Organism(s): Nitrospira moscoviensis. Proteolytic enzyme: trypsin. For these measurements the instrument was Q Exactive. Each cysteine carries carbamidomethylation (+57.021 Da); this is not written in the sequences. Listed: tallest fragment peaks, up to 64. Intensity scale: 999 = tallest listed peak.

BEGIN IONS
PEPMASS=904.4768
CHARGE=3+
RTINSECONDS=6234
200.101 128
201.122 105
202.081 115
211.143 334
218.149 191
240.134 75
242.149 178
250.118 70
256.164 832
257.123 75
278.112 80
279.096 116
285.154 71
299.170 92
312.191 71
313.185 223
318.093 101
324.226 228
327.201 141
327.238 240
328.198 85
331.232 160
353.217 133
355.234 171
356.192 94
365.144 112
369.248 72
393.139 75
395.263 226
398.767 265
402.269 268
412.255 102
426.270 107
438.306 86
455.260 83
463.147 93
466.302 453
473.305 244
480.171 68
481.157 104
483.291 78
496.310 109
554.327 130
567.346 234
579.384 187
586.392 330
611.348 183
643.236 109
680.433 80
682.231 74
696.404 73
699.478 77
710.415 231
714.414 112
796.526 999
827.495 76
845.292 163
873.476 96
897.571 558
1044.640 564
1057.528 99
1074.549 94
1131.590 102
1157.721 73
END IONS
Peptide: LAAVAQGVYSNYDSDLFTPILAAIAK (0.99)
Modifications: none; Formula: C125H195N29O38; Theoretical neutral mass: 2710.4218 Da; Precursor error: -4.9 ppm; Share of listed intensity explained: 83%; Cleavages seen: 18 of 25; Source protein: Alanine--tRNA ligase (alaS, A0A0K2GD80); Taxon: Nitrospira moscoviensis
What each peak is: {"int. AQ": 200.101, "y2-NH3+": 201.122, "int. SN": 202.081, "int. PI": 211.143, "y2+": 218.149, "int. AAV": 242.149, "int. NY-CO": 250.118, "b3+": 256.164, "int. AQG": 257.123, "int. NY": 278.112, "int. YD": 279.096, "int. QGV": 285.154, "int. VAQ": 299.170, "int. TPI": 312.191, "int. AAVA": 313.185, "int. DSD": 318.093, "int. PIL": 324.226, "int. AAIA": 327.201, "a4+": 327.238, "y3+": 331.232, "b4+": 355.234, "int. VAQG": 356.192, "int. YSN": 365.144, "int. ILAA": 369.248, "int. NYD": 393.139, "int. PILA": 395.263, "y8++": 398.767, "y4+": 402.269, "b5+": 426.270, "int. PILAA": 466.302, "y5+": 473.305, "int. SNYD": 480.171, "int. YDSD": 481.157, "b6+": 554.327, "int. PILAAI": 579.384, "y6+": 586.392, "b7+": 611.348, "y7+": 699.478, "b8+": 710.415, "y8+": 796.526, "b9+": 873.476, "y9+": 897.571, "y10+": 1044.640, "b11-NH3+": 1057.528, "b11+": 1074.549, "y11+": 1157.721}